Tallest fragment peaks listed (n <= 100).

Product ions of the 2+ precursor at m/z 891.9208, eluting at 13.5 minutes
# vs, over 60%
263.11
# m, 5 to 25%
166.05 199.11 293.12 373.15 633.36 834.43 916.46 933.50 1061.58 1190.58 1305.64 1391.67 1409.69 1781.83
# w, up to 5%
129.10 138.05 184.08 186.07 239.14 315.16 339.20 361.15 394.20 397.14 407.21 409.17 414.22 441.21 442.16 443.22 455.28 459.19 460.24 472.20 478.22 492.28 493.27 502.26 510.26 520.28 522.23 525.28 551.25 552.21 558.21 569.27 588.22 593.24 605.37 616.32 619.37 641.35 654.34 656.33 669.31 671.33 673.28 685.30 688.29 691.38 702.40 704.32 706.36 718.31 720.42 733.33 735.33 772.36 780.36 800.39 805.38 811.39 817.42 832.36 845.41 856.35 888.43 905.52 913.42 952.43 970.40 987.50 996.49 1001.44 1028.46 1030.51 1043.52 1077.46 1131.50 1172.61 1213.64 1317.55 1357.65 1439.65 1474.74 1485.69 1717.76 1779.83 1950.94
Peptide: KVYELSNVQEDSQPM(+15.99) (prob. 99%)
PTMs: oxidation on M15
Formula: C75H119N19O29S
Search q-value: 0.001
Protein: Intercellular adhesion molecule 1 (ICAM1, P05362)
Organism: Homo sapiens
Measured neutral mass: 1781.827 Da
Identified fragments: y1 at 166.05, y2-CH4SO at 199.11, y2 at 263.11, internal YE at 293.12, internal LSN at 315.16, internal VQED at 472.20, a4 at 492.28, b4-H2O at 502.26, b4 at 520.28, y5 at 593.24, a5 at 605.37, b5-NH3 at 616.32, b5 at 633.36, b12-NH3²⁺ at 688.29, b6-H2O at 702.40, b6 at 720.42, b14-H2O²⁺ at 800.39, b7-NH3 at 817.42, b7 at 834.43, a8 at 905.52, b8-NH3 at 916.46, b8 at 933.50, b9-H2O at 1043.52, b9 at 1061.58, b10-H2O at 1172.61, b10 at 1190.58, b11 at 1305.64

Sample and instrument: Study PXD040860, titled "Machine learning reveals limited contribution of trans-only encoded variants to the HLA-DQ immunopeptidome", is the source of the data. Organism: Homo sapiens. The sample: run type: fraction series; strain: IHW09023; material: HLA-homozygous B lymphoblastoid cells; medium: RPMI with 15% fetal bovine serum and sodium pyruvate; extract: HLA-DQ-bound peptides (SPVL3 antibody affinity eluate); fraction: RP-HPLC fraction 19. No protease digestion was performed before the peptides were measured. Spectrometer: TripleTOF 5600.